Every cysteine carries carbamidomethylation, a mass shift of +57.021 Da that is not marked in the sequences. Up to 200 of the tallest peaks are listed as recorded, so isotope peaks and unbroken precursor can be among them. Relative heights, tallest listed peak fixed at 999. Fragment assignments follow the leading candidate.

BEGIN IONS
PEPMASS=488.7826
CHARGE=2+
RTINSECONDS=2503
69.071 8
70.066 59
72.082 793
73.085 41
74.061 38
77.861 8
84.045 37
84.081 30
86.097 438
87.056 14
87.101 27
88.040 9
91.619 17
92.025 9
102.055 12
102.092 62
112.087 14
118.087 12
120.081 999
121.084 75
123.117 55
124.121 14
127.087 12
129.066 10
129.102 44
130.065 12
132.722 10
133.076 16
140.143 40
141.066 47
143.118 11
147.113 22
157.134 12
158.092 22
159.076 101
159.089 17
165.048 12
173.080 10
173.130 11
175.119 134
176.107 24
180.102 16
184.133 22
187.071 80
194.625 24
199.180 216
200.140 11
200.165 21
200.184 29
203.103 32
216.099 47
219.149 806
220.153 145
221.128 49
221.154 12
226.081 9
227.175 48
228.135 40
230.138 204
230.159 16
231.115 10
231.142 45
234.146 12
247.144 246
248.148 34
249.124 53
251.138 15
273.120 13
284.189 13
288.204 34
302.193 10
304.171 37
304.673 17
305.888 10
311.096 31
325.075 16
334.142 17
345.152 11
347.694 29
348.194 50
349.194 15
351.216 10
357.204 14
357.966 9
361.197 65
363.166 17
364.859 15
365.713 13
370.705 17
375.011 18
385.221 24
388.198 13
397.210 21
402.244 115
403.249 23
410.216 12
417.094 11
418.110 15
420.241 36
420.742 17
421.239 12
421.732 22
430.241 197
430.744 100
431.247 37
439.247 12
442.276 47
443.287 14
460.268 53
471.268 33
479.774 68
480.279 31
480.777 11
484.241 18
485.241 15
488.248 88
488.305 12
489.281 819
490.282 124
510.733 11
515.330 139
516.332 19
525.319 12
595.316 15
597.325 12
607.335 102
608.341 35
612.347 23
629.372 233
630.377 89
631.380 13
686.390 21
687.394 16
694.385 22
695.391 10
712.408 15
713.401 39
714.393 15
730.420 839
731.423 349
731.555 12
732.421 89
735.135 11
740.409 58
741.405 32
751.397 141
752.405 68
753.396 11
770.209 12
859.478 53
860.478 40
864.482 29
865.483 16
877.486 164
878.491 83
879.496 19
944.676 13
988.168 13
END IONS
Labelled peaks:
| m/z | ion |
|---|---|
| 175.119 | y1 +R |
| 288.204 | y2 +I |
| 402.244 | y3 +N |
| 515.330 | y4 +L |
| 629.372 | y5 +N |
| 730.420 | y6 +T |
| 365.713 | y6(2+) |
| 877.486 | y7 +F |
| 439.247 | y7(2+) |
| 247.144 | b2 +VF |
| 348.194 | b3 +T |
| 158.092 | y1-NH3 |
| 385.221 | y3-NH3 |
| 612.347 | y5-NH3 |
| 712.408 | y6-H2O |
| 357.204 | y6-NH3(2+) |
| 859.478 | y7-H2O |
| 430.241 | y7-H2O(2+) |
| 219.149 | a2 |
| 479.774 | precursor-H2O(2+) |
| 200.140 | internal NL-CO |
| 216.099 | internal TN |
| 221.128 | internal FT-CO |
| 228.135 | internal NL |
| 231.115 | internal FT-H2O |
| 249.124 | internal FT |
| 363.166 | internal FTN |
| 72.082 | imm V |
| 74.061 | imm T |
| 86.097 | imm L/I |
| 87.056 | imm N |
| 112.087 | imm R-NH3 |
| 120.081 | imm F |
| 73.085 | imm V isotope |
| 87.101 | imm L/I isotope |
| 121.084 | imm F isotope |
| 220.153 | a2 isotope |
| 221.154 | a2 2nd isotope |
| 248.148 | b2 isotope |
| 349.194 | b3 isotope |
| 403.249 | y3 isotope |
| 430.744 | y7-H2O(2+) isotope |
| 431.247 | y7-H2O(2+) 2nd isotope |
| 480.279 | precursor-H2O(2+) isotope |
| 480.777 | precursor-H2O(2+) 2nd isotope |
| 516.332 | y4 isotope |
| 630.377 | y5 isotope |
| 631.380 | y5 2nd isotope |
| 731.423 | y6 isotope |
| 732.421 | y6 2nd isotope |
| 860.478 | y7-H2O isotope |
| 878.491 | y7 isotope |
| 879.496 | y7 2nd isotope |
Proposed sequence: VFTNLNIR
Estimated confidence: confident
Elemental formula: C44H73N13O12 | Theoretical neutral mass: 975.5502 Da | Protein match: Alpha-2-macroglobulin-P (A2m, Q6GQT1) | Protein positions: 685-692 | Protein's organism: Mus musculus | Order taken from the database: none
Probably co-isolated: ILGPLSYSK (2+, m/z 489.29): y1 147.113, b2 227.175, y2 234.146, y3 397.210, y4 484.241, y5 597.325, y7 751.397, y8 864.482

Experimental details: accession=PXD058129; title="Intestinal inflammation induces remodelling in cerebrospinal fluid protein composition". Sample from Mus musculus. Conditions of this sample: material: cerebrospinal fluid; extract: ENRICH-iST bead enrichment. The peptides result from digestion with trypsin. The data come from Q Exactive.